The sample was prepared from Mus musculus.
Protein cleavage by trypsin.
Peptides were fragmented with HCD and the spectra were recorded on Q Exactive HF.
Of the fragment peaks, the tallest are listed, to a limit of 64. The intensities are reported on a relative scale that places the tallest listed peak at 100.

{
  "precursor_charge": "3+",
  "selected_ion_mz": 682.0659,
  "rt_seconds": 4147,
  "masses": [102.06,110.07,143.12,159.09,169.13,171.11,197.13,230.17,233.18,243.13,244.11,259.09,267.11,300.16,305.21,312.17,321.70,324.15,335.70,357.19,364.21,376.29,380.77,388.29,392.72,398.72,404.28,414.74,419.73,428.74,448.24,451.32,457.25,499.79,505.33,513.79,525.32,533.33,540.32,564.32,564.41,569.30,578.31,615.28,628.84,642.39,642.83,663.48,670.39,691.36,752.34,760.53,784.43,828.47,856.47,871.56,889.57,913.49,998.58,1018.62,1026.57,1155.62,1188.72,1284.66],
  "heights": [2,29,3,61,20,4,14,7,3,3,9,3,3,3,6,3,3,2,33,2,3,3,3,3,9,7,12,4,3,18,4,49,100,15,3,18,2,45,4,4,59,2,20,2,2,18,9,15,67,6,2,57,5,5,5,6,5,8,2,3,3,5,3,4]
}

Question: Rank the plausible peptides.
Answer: (+304.21)-VEHWGLEEPVLK(+304.21)
How sure: near certain, 99%

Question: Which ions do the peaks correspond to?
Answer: 102.06 (immonium E) | 110.07 (immonium H) | 143.12 (int(GL-CO)) | 159.09 (immonium W) | 169.13 (int(PV-CO)) | 171.11 (int(GL)) | 197.13 (int(PV)) | 243.13 (int(LE)) | 244.11 (int(WG)) | 259.09 (int(EE)) | 267.11 (int(EH)) | 300.16 (int(GLE)) | 305.21 (intact tag) | 324.15 (int(HW)) | 335.70 (b3(2+)) | 357.19 (int(WGL)) | 376.29 (a1) | 380.77 (y4(2+)) | 404.28 (b1) | 419.73 (b4-H2O(2+)) | 428.74 (b4(2+)) | 448.24 (b5-H2O(2+)) | 451.32 (y1) | 457.25 (b5(2+)) | 505.33 (a2) | 513.79 (b6(2+)) | 533.33 (b2) | 564.41 (y2) | 569.30 (b7-H2O(2+)) | 578.31 (b7(2+)) | 642.39 (a3) | 642.83 (b8(2+)) | 663.48 (y3) | 670.39 (b3) | 691.36 (b9(2+)) | 760.53 (y4) | 828.47 (a4) | 856.47 (b4) | 871.56 (y5-H2O) | 889.57 (y5) | 913.49 (b5) | 998.58 (a6) | 1018.62 (y6) | 1026.57 (b6) | 1155.62 (b7) | 1188.72 (y8) | 1284.66 (b8)

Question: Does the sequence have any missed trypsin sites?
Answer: Zero.

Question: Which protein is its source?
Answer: H-2 class II histocompatibility antigen, A-B alpha chain (H2-Aa, P14434), residues 192 to 203 (other genes whose proteins hold it: 1).

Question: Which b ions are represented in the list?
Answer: b1, b2, b3, b4, b5, b6, b7, b8 and b9.

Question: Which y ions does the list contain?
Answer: y1, y2, y3, y4, y5, y6 and y8.